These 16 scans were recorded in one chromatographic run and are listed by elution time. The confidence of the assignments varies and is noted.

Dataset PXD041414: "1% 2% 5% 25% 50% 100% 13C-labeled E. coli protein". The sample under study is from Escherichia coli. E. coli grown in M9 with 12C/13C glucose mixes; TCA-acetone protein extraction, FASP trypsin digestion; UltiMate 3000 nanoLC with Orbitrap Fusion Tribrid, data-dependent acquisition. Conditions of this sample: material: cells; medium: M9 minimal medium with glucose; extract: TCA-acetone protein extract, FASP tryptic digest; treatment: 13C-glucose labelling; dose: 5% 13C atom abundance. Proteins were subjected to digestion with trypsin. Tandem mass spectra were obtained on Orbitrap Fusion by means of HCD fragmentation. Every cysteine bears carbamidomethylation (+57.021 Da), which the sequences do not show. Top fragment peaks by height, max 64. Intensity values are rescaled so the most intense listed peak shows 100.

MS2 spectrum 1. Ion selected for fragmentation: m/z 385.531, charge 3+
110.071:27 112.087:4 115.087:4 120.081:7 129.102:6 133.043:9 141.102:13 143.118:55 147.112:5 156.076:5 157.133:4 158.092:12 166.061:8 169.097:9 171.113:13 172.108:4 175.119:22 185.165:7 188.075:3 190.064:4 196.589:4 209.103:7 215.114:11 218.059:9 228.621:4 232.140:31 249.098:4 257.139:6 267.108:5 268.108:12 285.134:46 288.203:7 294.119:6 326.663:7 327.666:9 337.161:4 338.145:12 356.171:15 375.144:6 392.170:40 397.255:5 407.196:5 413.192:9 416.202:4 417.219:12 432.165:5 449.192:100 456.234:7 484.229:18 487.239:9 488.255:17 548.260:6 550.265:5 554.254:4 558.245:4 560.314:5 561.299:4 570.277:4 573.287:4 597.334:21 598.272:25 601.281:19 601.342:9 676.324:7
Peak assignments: y1 at 175.12 | y2 at 288.20 | y5 at 561.30 | y6 at 676.32 | y7^2 at 407.20 | y1-NH3 at 158.09 | a2 at 185.17 | H immonium at 110.07 | R-NH3 immonium at 112.09
Suggested sequence: LVEHDSGEIR
Est. probability: 45%
Runners-up: LVEHDSGELR, 45%
These differ only by I and L, which have the same mass.

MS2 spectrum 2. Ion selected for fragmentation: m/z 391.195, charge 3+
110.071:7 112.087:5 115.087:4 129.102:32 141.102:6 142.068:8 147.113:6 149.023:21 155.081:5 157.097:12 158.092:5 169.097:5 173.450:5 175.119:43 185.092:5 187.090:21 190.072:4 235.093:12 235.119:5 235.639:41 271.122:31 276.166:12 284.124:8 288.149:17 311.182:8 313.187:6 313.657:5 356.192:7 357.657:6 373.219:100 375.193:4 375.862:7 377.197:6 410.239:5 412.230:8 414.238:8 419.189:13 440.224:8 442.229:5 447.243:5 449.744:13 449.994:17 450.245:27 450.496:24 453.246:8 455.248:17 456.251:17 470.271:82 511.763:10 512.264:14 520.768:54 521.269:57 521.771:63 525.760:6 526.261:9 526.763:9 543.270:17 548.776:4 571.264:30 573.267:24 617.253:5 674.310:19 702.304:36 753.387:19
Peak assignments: y1 at 175.12 | y2 at 276.17 | y3 at 373.22 | y4 at 470.27 | y4^2 at 235.64 | y7 at 753.39 | y7^2 at 377.20 | y8^2 at 455.25 | y9^2 at 520.77 | b3 at 419.19 | b5 at 573.27 | b6 at 702.30 | y1-NH3 at 158.09 | y3-NH3 at 356.19 | y4-NH3 at 453.25 | y9-H2O^2 at 511.76 | a2 at 235.09 | a6 at 674.31 | internal PG at 155.08 | internal PGE at 284.12 | internal MR at 288.15 | internal RPG at 311.18 | internal RPGE at 440.22 | R-NH3 immonium at 112.09 | y9^2+i at 521.27 | y9^2+2i at 521.77
Suggested sequence: MMRPGEPPTR
Est. probability: 99%
Runners-up: none
Calculated mass: 1170.5638 Da; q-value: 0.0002

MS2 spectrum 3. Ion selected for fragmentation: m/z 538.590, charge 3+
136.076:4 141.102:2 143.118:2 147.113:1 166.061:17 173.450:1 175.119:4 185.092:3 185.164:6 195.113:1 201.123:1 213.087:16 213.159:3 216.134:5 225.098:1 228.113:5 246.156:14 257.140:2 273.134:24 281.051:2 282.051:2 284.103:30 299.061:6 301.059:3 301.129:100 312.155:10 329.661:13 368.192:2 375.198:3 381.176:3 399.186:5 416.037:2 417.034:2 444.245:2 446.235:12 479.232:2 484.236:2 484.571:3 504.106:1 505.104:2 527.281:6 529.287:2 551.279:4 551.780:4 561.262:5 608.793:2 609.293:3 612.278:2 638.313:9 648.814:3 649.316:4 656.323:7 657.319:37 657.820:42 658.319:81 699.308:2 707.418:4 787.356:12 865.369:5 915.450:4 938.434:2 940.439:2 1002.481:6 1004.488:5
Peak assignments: y1 at 175.12 | y2 at 246.16 | y3 at 375.20 | y4 at 446.24 | y5 at 561.26 | y6 at 658.32 | y6^2 at 329.66 | y7 at 787.36 | y8 at 915.45 | y9 at 1002.48 | y10^2 at 551.28 | y11^2 at 608.79 | y12^2 at 657.32 | y13^3 at 484.24 | b2 at 301.13 | b5 at 612.28 | b6 at 699.31 | b8-H2O at 938.43 | a2 at 273.13 | internal PD-CO at 185.09 | internal PD at 213.09 | internal SK at 216.13 | internal PDV at 312.16 | internal PDVS at 399.19 | internal VSKE at 444.25 | internal PDVSK at 527.28 | internal PDVSKE at 656.32 | Y immonium at 136.08 | y13^3+i at 484.57 | y10^2+i at 551.78 | y11^2+i at 609.29 | y12^2+i at 657.82
Suggested sequence: YHPDVSKEPDAEAR
Est. probability: 99%
Runners-up: none
Calculated mass: 1612.7481 Da; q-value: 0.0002

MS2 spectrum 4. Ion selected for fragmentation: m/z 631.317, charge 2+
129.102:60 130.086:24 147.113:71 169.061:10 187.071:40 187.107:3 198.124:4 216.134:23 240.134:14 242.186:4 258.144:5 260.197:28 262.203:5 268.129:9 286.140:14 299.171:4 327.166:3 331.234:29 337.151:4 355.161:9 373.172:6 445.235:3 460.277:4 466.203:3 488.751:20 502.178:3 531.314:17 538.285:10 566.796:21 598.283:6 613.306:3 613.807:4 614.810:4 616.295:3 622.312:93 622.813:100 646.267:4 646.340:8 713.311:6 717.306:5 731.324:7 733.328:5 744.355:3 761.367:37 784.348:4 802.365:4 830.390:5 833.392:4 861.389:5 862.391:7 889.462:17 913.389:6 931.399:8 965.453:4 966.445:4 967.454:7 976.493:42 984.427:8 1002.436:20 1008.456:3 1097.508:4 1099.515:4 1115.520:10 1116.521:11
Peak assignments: y1 at 147.11 | y2 at 260.20 | y3 at 331.23 | y4 at 460.28 | y5 at 531.31 | y6 at 646.34 | y7 at 761.37 | y8 at 889.46 | y8^2 at 445.24 | y9 at 976.49 | y9^2 at 488.75 | y10^2 at 538.29 | y11^2 at 566.80 | b2 at 187.07 | b3 at 286.14 | b4 at 373.17 | b6 at 616.30 | b7 at 731.32 | b8 at 802.37 | b9 at 931.40 | b9^2 at 466.20 | b10 at 1002.44 | b11 at 1115.52 | y1-H2O at 129.10 | y1-NH3 at 130.09 | y2-H2O at 242.19 | b2-H2O at 169.06 | b3-H2O at 268.13 | b4-H2O at 355.16 | b6-H2O at 598.28 | b7-H2O at 713.31 | b8-H2O at 784.35 | b9-H2O at 913.39 | b10-H2O at 984.43 | b11-H2O at 1097.51 | a3 at 258.14 | precursor-H2O^2 at 622.31 | internal VS at 187.11 | internal SK-H2O at 198.12 | internal SK at 216.13 | precursor-H2O^2+i at 622.81 | b11+i at 1116.52
Suggested sequence: EGVSKDDAEALK
Est. probability: 99%
Runners-up: none
Calculated mass: 1260.6198 Da; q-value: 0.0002

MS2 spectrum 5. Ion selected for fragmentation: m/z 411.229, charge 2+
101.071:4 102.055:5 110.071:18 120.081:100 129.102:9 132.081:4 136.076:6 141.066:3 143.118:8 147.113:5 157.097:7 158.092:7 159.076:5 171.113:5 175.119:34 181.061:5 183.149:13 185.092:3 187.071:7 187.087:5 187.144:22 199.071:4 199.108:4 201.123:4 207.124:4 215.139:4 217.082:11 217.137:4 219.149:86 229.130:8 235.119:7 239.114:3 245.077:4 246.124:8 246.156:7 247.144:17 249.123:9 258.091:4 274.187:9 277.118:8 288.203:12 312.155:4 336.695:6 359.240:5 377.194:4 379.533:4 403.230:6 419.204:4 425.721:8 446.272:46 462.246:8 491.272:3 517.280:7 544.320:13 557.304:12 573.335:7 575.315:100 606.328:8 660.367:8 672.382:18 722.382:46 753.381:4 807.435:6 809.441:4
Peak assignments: y1 at 175.12 | y2 at 246.16 | y3 at 359.24 | y4 at 446.27 | y5 at 575.32 | y6 at 722.38 | b2 at 247.14 | y1-NH3 at 158.09 | y5-H2O at 557.30 | a2 at 219.15 | internal ES-H2O at 199.07 | internal SL at 201.12 | internal ES at 217.08 | internal FE-CO at 249.12 | internal FE at 277.12 | E immonium at 102.06 | F immonium at 120.08
Suggested sequence: VFESLAR
Est. probability: 99%
Runners-up: none
Calculated mass: 820.4443 Da; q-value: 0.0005

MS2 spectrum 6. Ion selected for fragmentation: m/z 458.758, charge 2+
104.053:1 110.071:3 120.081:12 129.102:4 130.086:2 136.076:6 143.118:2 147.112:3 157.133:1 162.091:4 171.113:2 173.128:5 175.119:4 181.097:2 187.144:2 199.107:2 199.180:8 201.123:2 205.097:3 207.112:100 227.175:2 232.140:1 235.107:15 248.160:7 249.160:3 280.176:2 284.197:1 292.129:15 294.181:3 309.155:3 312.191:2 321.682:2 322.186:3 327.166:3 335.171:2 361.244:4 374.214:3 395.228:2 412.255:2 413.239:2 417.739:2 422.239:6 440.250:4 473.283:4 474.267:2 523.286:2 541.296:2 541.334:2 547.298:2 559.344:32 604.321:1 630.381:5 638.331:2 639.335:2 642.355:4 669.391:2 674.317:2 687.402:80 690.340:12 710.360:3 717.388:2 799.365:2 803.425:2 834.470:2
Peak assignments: y1 at 175.12 | y2 at 232.14 | y4 at 474.27 | y6 at 690.34 | y7 at 803.43 | b2 at 227.18 | a2 at 199.18
Suggested sequence: ILSEIEGR
Est. probability: 90%
Runners-up: none
Calculated mass: 915.5025 Da; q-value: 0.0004

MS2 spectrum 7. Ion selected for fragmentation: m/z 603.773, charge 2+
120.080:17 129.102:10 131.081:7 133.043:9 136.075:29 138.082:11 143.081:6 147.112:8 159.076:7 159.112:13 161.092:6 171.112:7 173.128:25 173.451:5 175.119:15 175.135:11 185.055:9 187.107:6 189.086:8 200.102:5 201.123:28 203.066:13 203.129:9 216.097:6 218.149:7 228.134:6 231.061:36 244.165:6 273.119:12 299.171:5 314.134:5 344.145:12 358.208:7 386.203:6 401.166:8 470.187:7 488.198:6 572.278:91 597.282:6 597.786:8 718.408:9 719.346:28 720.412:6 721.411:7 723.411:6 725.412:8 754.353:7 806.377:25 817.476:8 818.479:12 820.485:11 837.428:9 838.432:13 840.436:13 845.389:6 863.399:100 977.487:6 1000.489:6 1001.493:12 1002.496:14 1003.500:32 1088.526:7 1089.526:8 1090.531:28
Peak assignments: y1 at 175.12 | y5 at 572.28 | y6 at 719.35 | y7 at 806.38 | y8 at 863.40 | b2 at 231.06 | b3 at 344.15 | b4 at 401.17 | b5 at 488.20 | y8-H2O at 845.39 | b5-H2O at 470.19 | a2 at 203.07 | internal IG at 171.11 | F immonium at 120.08
Suggested sequence: DDIGSFPNGER
Est. probability: 99%
Runners-up: none
Calculated mass: 1205.5313 Da; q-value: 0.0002

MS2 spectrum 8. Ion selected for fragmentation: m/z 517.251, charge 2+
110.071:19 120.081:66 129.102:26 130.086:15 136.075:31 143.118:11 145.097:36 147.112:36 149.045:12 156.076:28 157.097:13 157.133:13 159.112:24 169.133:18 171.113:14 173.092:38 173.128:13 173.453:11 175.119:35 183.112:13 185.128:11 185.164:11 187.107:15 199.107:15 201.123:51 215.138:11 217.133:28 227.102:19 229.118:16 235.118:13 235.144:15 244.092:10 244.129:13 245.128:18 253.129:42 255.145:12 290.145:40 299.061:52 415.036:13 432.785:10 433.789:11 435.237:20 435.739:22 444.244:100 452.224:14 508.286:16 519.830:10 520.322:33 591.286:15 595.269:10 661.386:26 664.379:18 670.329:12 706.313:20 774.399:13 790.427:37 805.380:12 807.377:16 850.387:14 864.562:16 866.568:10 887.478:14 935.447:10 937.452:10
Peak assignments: y1 at 175.12 | y4 at 591.29 | y5 at 706.31 | y6 at 805.38 | b2 at 229.12 | a2 at 201.12
Suggested sequence: EVVDWETR
Est. probability: 90%
Runners-up: none
Calculated mass: 1032.4876 Da; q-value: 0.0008

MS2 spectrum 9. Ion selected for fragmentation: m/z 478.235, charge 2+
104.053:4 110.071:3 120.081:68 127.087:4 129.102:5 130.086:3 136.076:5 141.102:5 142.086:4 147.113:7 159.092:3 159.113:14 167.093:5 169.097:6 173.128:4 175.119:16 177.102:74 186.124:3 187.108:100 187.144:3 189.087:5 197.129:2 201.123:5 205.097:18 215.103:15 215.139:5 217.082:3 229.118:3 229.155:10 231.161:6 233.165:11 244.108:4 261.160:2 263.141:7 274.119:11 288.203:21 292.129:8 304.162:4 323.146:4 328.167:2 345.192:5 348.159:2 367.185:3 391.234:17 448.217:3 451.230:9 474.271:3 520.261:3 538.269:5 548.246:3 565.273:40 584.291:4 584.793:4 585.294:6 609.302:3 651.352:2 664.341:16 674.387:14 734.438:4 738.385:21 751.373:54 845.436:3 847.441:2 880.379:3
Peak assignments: y1 at 175.12 | y2 at 304.16 | y3 at 451.23 | y4 at 565.27 | y5 at 664.34 | y6 at 751.37 | b2 at 205.10 | b3 at 292.13 | y4-NH3 at 548.25 | y6-H2O^2 at 367.19 | b3-H2O at 274.12 | a2 at 177.10 | internal SV-CO at 159.11 | internal SV-H2O at 169.10 | internal SV at 187.11 | internal FSVN at 448.22 | F immonium at 120.08
Suggested sequence: GFSVNFER
Est. probability: 99%
Runners-up: none
Calculated mass: 954.4559 Da; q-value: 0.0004
Apparently also in the isolation window: DVSIM(ox)PFK [z=2] - y1 at 147.11 | b2 at 215.10 | y3 at 391.23 | y4 at 538.27 | y5 at 651.35 | y6 at 738.39

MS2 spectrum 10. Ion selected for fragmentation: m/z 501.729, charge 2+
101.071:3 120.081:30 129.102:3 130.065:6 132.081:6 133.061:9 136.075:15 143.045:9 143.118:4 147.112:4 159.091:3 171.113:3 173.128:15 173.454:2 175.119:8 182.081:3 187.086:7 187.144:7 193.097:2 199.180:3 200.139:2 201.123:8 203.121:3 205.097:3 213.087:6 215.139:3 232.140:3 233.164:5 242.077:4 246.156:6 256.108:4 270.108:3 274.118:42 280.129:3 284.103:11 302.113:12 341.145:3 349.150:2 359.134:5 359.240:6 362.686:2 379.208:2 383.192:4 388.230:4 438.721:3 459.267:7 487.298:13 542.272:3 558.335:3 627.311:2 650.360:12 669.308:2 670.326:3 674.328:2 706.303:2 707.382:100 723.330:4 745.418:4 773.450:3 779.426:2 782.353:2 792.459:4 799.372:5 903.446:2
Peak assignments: y2 at 133.06 | y3 at 280.13 | b2 at 171.11 | b4 at 383.19 | b7 at 723.33 | b7-NH3 at 706.30 | a2 at 143.12 | Q immonium at 101.07 | F immonium at 120.08
Suggested sequence: LGPDPDQFGG
Est. probability: 90%
Runners-up: none
Calculated mass: 1001.4454 Da; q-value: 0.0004
Apparently also in the isolation window: SLEQYFGR [z=2] - y1 at 175.12 | b2 at 201.12 | y2 at 232.14 | y3 at 379.21 | y4 at 542.27 | y5 at 670.33 | y6 at 799.37

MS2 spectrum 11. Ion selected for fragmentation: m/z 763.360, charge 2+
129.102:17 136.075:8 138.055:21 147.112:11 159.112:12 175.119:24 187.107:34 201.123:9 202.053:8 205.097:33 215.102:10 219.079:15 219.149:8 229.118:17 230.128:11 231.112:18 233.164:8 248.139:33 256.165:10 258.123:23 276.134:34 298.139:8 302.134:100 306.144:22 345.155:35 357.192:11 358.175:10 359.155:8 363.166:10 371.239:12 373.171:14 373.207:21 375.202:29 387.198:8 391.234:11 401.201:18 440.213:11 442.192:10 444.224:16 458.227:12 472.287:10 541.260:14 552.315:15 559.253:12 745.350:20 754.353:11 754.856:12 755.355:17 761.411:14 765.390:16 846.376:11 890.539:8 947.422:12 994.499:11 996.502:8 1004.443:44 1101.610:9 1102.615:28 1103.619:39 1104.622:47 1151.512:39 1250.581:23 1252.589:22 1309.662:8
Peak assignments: y1 at 175.12 | y3 at 371.24 | y4 at 472.29 | y8 at 947.42 | y9 at 1004.44 | y10 at 1151.51 | y11 at 1250.58 | b2 at 276.13 | b3 at 375.20 | b2-H2O at 258.12 | b3-H2O at 357.19 | b3-NH3 at 358.18 | a2 at 248.14 | precursor-H2O^2 at 754.35 | precursor-H2O^2+i at 754.86 | precursor-H2O^2+2i at 755.36
Suggested sequence: QFVFGGECETPVR
Est. probability: 99%
Runners-up: none
Calculated mass: 1524.7031 Da; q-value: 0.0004

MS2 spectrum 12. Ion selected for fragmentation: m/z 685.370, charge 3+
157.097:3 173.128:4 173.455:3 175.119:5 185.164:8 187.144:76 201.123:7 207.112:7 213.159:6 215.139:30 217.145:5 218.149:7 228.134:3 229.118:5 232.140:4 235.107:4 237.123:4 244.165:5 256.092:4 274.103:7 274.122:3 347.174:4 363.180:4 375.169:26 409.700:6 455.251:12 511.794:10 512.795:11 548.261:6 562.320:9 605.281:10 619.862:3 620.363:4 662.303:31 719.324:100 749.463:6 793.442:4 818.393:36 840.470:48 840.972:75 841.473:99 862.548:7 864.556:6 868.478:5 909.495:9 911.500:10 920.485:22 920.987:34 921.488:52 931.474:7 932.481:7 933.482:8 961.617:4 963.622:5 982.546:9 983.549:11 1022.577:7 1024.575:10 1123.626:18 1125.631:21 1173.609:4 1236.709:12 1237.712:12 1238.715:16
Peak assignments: y1 at 175.12 | y2 at 232.14 | y3 at 363.18 | y5 at 548.26 | y6 at 605.28 | y7 at 662.30 | y8 at 719.32 | y9 at 818.39 | y9^2 at 409.70 | y10 at 931.47 | y17^2 at 840.47 | y18^2 at 920.49 | b2 at 215.14 | b3 at 375.17 | b10 at 1123.63 | b10^2 at 562.32 | b11 at 1236.71 | a2 at 187.14 | a3 at 347.17 | internal VG at 157.10 | internal SL-CO at 173.13 | internal VI-CO at 185.16 | internal SL at 201.12 | internal VI at 213.16 | internal LC at 274.12 | y17^2+i at 840.97 | y17^2+2i at 841.47 | y18^2+i at 920.99 | y18^2+2i at 921.49 | y10+i at 932.48 | y10+2i at 933.48 | b11+i at 1237.71 | b11+2i at 1238.72
Suggested sequence: TLCPSLRPVVIVGGGGQMGR
Est. probability: 99%
Runners-up: none
Calculated mass: 2053.0925 Da; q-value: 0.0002

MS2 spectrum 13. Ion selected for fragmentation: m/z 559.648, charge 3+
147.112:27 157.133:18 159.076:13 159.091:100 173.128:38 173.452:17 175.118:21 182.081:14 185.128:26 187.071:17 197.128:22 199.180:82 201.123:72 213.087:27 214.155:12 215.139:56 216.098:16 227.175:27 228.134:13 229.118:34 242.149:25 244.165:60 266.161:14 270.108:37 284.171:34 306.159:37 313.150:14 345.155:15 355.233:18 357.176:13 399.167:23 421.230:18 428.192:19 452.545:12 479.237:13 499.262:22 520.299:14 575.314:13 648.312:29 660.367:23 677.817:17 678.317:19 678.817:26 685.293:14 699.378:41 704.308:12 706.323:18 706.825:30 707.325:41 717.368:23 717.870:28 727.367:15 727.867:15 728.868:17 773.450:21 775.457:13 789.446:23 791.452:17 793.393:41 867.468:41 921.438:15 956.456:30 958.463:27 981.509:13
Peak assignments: y1 at 147.11 | y5 at 499.26 | y7 at 699.38 | y9 at 867.47 | y10 at 981.51 | b2 at 227.18 | b3 at 355.23 | y14-NH3^2 at 717.37 | a2 at 199.18 | y14-NH3^2+i at 717.87
Suggested sequence: IIQIDINPASIGAHSK
Est. probability: 90%
Runners-up: none
Calculated mass: 1675.9257 Da; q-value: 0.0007

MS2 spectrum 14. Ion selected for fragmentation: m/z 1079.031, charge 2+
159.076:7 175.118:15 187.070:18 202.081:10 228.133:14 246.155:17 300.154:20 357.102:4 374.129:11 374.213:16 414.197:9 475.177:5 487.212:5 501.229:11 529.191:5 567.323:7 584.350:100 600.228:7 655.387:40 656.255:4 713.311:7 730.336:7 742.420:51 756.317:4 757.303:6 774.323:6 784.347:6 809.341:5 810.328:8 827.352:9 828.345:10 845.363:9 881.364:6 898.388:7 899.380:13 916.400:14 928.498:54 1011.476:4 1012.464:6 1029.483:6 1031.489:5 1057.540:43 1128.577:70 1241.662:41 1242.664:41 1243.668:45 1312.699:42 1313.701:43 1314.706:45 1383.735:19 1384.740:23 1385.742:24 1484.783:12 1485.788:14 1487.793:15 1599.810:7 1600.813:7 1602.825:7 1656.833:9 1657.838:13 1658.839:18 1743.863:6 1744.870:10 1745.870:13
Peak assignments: y1 at 175.12 | y2 at 246.16 | y3 at 374.21 | y5 at 584.35 | y6 at 655.39 | y7 at 742.42 | y8 at 928.50 | y9 at 1057.54 | y10 at 1128.58 | y11 at 1241.66 | y12 at 1312.70 | y13 at 1383.74 | y14 at 1484.78 | y15 at 1599.81 | y16 at 1656.83 | y17 at 1743.86 | b2 at 187.07 | b3 at 300.15 | b4 at 414.20 | b5 at 501.23 | b8 at 774.32 | b9 at 845.36 | b10 at 916.40 | b11 at 1029.48 | y5-NH3 at 567.32 | b7-NH3 at 656.26 | b8-H2O at 756.32 | b8-NH3 at 757.30 | b9-H2O at 827.35 | b10-H2O at 898.39 | b10-NH3 at 899.38 | b11-H2O at 1011.48 | b11-NH3 at 1012.46 | a2 at 159.08 | internal NS at 202.08 | internal LN at 228.13 | internal NSGD at 374.13 | y11+i at 1242.66 | y11+2i at 1243.67 | y12+i at 1313.70 | y12+2i at 1314.71 | y13+i at 1384.74 | y13+2i at 1385.74 | y14+i at 1485.79 | y15+i at 1600.81 | y16+i at 1657.84 | y16+2i at 1658.84 | y17+i at 1744.87 | y17+2i at 1745.87
Suggested sequence: DALNSGDTAALAEWSAPIQAR
Est. probability: 99%
Runners-up: none
Calculated mass: 2156.0498 Da; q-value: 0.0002

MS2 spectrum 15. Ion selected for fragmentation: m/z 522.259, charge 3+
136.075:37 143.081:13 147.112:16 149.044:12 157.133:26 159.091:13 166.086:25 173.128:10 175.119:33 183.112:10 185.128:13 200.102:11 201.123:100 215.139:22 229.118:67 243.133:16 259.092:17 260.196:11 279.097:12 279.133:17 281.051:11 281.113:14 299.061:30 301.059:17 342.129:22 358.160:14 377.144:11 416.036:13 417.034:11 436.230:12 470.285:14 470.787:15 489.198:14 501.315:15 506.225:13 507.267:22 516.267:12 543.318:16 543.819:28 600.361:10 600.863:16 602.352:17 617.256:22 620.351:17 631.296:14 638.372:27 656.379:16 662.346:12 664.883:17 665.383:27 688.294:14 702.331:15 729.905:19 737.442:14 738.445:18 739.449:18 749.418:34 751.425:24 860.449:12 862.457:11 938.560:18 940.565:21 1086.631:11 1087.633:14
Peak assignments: y1 at 147.11 | y2 at 260.20 | y5 at 602.35 | y6 at 749.42 | b3 at 342.13 | b4 at 489.20 | b5 at 617.26 | b6 at 688.29 | y7-NH3 at 860.45
Suggested sequence: DPEFQAQFNDLLK
Est. probability: 90%
Runners-up: none
Calculated mass: 1563.7569 Da; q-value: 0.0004

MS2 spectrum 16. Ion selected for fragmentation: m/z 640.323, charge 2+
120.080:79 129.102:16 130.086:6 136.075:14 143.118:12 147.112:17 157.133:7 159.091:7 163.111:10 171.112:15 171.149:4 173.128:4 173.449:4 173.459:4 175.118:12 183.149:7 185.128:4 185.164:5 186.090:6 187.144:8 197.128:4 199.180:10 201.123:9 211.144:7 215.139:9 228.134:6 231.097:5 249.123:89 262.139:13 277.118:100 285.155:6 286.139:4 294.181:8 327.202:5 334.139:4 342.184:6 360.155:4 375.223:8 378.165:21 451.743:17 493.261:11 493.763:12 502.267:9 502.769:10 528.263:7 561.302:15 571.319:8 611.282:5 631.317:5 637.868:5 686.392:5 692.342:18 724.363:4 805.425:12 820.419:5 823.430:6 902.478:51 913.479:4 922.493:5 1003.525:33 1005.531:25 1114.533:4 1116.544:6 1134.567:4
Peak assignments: y1 at 147.11 | y2 at 262.14 | y3 at 375.22 | y4 at 561.30 | y5 at 692.34 | y6 at 805.43 | y7 at 902.48 | y7^2 at 451.74 | y8 at 1003.53 | y8^2 at 502.27 | b2 at 277.12 | b3 at 378.17 | y1-H2O at 129.10 | y1-NH3 at 130.09 | y8-H2O^2 at 493.26 | b3-H2O at 360.16 | a2 at 249.12 | precursor-H2O^2 at 631.32 | internal PL-CO at 183.15 | internal PL at 211.14 | internal ET at 231.10 | internal PLM at 342.18 | internal PLMW at 528.26 | F immonium at 120.08 | W immonium at 159.09 | y8-H2O^2+i at 493.76 | y8^2+i at 502.77
Suggested sequence: FETPLMWIDK
Est. probability: 99%
Runners-up: none
Calculated mass: 1278.6318 Da; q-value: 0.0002